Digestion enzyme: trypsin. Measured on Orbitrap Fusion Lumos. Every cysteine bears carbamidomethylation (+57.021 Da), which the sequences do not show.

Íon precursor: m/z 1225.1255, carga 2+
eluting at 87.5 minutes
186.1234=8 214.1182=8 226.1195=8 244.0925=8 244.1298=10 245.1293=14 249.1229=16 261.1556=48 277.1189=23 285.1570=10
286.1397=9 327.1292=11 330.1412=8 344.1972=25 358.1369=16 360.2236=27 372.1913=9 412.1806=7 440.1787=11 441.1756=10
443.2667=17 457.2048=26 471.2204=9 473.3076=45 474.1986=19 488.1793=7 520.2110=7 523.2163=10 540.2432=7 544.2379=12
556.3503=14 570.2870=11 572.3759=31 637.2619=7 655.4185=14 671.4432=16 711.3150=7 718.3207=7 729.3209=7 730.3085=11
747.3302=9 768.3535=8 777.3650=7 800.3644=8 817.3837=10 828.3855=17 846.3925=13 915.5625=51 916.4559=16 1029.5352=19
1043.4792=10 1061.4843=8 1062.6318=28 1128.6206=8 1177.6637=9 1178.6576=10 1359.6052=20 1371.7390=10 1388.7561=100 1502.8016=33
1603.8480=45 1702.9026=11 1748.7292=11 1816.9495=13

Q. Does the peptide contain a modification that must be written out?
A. Yes, it is modified: deamidation on N4.

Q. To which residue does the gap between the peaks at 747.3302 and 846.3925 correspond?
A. The peaks are 99.0623 apart, matching valine (V) with residue mass 99.0684.

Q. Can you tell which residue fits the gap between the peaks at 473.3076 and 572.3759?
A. Spacing 99.0683 -> valine (V), residue mass 99.0684.

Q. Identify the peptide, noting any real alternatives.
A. EFLN(+0.98)GANVTNPNDFPFVVLVNK
Confidence: 0.95

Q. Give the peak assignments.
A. {"186.1234": "internal-NV-CO", "214.1182": "internal-NV", "244.0925": "internal-N(+0.98)GA", "244.1298": "y2-NH3", "245.1293": "internal-FP", "249.1229": "a2", "261.1556": "y2", "277.1189": "b2", "285.1570": "internal-ANV", "286.1397": "internal-LN(+0.98)G", "327.1292": "internal-PND", "344.1972": "internal-PFV", "358.1369": "internal-N(+0.98)GAN", "360.2236": "y3", "372.1913": "b3-H2O", "441.1756": "internal-NPND", "443.2667": "internal-PFVV", "473.3076": "y4", "474.1986": "internal-PNDF", "544.2379": "b5-H2O", "556.3503": "internal-PFVVL", "572.3759": "y5", "655.4185": "internal-PFVVLV", "671.4432": "y6", "718.3207": "internal-PNDFPF", "729.3209": "b7-H2O", "730.3085": "b7-NH3", "747.3302": "b7", "828.3855": "b8-H2O", "846.3925": "b8", "915.5625": "y8", "1043.4792": "b10-H2O", "1061.4843": "b10", "1062.6318": "y9", "1177.6637": "y10", "1178.6576": "y10 iso1", "1371.7390": "y12-NH3", "1388.7561": "y12", "1502.8016": "y13", "1603.8480": "y14", "1702.9026": "y15", "1816.9495": "y16"}

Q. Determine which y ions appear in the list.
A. y2, y3, y4, y5, y6, y8, y9, y10, y12, y13, y14, y15 and y16.

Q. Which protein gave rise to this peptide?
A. Ras-related protein Rab-7b (EHI_169280, A0A8U0WP57), residues 107 to 128.

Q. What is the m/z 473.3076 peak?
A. The ion y4 gives the peak at m/z 473.3076; it corresponds to the last 4 residues (LVNK), charge 1+.

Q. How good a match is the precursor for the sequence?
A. Calc. m/z 1225.1235, error +1.6 ppm.